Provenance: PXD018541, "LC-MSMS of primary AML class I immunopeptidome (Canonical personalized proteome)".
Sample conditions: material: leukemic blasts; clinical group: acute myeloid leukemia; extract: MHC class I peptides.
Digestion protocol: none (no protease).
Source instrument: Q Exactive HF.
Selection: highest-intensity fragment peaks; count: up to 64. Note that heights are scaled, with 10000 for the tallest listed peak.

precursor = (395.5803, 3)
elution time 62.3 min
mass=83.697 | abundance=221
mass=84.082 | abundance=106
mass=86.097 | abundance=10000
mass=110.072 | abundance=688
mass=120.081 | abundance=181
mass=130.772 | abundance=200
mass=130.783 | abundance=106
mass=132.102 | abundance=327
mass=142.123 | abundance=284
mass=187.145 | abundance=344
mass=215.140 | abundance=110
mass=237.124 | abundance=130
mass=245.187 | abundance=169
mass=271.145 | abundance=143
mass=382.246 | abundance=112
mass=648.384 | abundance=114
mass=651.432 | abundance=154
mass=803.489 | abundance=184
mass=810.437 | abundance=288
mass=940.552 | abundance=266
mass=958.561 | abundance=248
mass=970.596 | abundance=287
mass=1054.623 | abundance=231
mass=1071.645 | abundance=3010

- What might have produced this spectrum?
    ITYRLRHLL 0.99

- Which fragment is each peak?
  imm(L/I) 86.097, y8 1071.645, imm(H) 110.072, a2 187.145, y1 132.102, y7 970.596, b7 940.552, y8-NH3 1054.623, b6 803.489, y2 245.187, y5 651.432, y3 382.246, b2 215.140

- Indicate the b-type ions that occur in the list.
  b2, b6 and b7.

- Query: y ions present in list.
  y1, y2, y3, y5, y7 and y8.

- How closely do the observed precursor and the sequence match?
  theoretical_mz=395.5803; error=+0.1 ppm.